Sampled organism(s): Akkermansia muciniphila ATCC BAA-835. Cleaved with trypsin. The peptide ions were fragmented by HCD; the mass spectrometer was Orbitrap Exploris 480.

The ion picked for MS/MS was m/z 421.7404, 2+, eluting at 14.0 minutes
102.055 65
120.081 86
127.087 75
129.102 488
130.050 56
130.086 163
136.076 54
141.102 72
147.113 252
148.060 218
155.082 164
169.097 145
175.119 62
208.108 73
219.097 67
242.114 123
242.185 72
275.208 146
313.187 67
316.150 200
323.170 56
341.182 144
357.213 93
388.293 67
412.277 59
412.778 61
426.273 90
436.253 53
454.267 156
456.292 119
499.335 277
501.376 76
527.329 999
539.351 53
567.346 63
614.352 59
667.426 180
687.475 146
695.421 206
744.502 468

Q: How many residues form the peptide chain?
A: Its length is 8 residues.

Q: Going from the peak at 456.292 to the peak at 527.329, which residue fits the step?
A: Spacing 71.037 -> alanine (A), residue mass 71.037.

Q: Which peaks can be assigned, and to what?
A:
148.06  y1
219.10  y2
316.15  y3
456.29  b4
527.33  b5
695.42  b7
130.05  y1-H2O
499.34  a5
667.43  a7
102.06  immonium E

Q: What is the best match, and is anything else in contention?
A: RVSLAPAE 0.99